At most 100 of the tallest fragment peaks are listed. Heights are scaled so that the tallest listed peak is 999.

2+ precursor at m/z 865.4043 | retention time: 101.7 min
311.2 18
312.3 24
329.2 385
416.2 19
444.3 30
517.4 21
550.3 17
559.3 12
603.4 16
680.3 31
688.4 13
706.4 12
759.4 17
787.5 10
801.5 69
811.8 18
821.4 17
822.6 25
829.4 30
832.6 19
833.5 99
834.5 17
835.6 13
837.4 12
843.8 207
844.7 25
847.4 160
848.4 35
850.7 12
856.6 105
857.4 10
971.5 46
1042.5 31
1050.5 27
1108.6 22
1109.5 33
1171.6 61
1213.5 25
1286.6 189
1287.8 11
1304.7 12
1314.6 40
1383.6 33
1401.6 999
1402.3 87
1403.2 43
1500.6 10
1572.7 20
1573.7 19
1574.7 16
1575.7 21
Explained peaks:
- 329.2: y3 +PGR
- 444.3: y4 +D
- 559.3: y5 +D
- 1050.5: y9
- 1213.5: y10 +Y
- 1314.6: y11 +T
- 517.4: b2 +[TMT6plex]-WT
- 680.3: b3 +Y
- 971.5: b5 +YQ
- 1042.5: b6 +A
- 1171.6: b7 +E
- 1286.6: b8 +D
- 1401.6: b9 +D
- 312.3: y3-NH3
- 1383.6: b9-H2O
- 856.6: parent-H2O++
- 1287.8: b8 isotope
Peptide: [TMT6plex]-WTYYQAEDDPGR 99%
Elemental formula: C75[13C]4H109N18[15N]O25 | Backbone bonds with an ion: 8 of 11 | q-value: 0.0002 | Neutral mass: 1728.794 Da | Order not shown by the fragments: Y4-Q5, P10-R12

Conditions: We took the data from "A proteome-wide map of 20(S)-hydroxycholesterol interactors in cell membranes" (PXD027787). This one is from Mus musculus. Sample conditions: strain: NIH3T3; material: cell lysate; extract: biotinylated 20(S)-hydroxycholesterol probe pulldown; method: TMT6plex labelling, real-time search. Protease for the digest: trypsin. Fragmentation method: CID. MS2 resolution: low (0.5 m/z tolerance).